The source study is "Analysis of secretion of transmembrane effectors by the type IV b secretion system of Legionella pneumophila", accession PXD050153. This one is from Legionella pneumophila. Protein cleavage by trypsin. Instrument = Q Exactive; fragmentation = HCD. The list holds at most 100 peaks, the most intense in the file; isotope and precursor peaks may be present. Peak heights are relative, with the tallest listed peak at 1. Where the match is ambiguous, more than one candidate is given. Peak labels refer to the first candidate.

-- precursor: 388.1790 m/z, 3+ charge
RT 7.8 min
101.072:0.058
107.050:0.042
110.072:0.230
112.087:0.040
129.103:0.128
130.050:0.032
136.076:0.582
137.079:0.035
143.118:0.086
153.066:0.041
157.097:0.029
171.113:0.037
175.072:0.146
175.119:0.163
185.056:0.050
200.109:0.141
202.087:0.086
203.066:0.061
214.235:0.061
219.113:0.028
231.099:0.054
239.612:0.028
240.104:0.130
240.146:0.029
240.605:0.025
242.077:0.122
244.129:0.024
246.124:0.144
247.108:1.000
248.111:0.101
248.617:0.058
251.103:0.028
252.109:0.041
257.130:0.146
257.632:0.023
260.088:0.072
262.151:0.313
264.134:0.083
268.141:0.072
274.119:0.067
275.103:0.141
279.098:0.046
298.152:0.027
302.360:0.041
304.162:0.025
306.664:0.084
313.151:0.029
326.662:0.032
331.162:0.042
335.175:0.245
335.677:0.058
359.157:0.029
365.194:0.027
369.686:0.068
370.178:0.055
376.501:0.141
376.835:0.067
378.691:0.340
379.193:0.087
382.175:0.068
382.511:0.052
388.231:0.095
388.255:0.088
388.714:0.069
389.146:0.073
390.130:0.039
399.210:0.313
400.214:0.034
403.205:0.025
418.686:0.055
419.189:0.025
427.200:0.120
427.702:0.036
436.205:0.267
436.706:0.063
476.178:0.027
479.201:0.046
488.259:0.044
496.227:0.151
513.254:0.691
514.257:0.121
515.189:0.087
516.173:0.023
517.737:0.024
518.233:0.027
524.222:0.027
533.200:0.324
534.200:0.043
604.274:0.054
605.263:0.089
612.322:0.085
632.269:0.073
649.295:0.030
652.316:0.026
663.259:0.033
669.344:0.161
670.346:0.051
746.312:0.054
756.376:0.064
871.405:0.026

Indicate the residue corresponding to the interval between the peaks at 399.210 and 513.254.
The gap comes to 114.044. The residue that fits is asparagine (N), residue mass 114.043.

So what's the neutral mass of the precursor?
It comes to 1161.515 Da, via (m/z − 1.00728) × 3.

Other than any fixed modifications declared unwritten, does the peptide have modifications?
No.

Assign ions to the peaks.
[(175.119, "y1 +R"), (262.151, "y2 +S"), (399.210, "y3 +H"), (200.109, "y3^2"), (513.254, "y4 +N"), (257.130, "y4^2"), (612.322, "y5 +V"), (306.664, "y5^2"), (669.344, "y6 +G"), (335.175, "y6^2"), (756.376, "y7 +S"), (378.691, "y7^2"), (871.405, "y8 +D"), (436.205, "y8^2"), (517.737, "y9^2 +Y"), (496.227, "y4-17"), (248.617, "y4-17^2"), (298.152, "y5-17^2"), (652.316, "y6-17"), (326.662, "y6-17^2"), (369.686, "y7-18^2"), (370.178, "y7-17^2"), (427.200, "y8-18^2"), (274.119, "b2-18"), (275.103, "b2-17"), (390.130, "b3-17"), (476.178, "b4-18"), (533.200, "b5-18"), (632.269, "b6-18"), (746.312, "b7-18"), (101.072, "a1"), (264.134, "a2"), (382.175, "prec-18^3"), (129.103, "int GV-28"), (157.097, "int GV"), (175.072, "int DS-28"), (185.056, "int DS-18"), (203.066, "int DS"), (242.077, "int DSG-18"), (244.129, "int SGV"), (251.103, "int YD-28"), (252.109, "int NH"), (260.088, "int DSG"), (279.098, "int YD"), (359.157, "int DSGV"), (110.072, "immonium H"), (112.087, "immonium R-17"), (136.076, "immonium Y"), (137.079, "immonium Y 13C"), (257.632, "y4^2 13C"), (335.677, "y6^2 13C"), (379.193, "y7^2 13C"), (382.511, "prec-18^3 13C"), (400.214, "y3 13C"), (427.702, "y8-18^2 13C"), (436.706, "y8^2 13C"), (514.257, "y4 13C"), (534.200, "b5-18 13C"), (670.346, "y6 13C")]

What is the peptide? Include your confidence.
1) QYDSGVNHSR (confidence 99%)

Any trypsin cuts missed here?
None were missed.

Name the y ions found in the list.
y1, y2, y3, y4, y5, y6, y7, y8 and y9.

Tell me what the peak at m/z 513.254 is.
Peak at m/z 513.254, assigned y4: the last 4 residues (NHSR), charge 1+.

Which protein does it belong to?
Outer membrane protein (JBK99_12835, A0A378KCP8), residues 67 to 76; the same sequence is also encoded elsewhere (other genes: 4).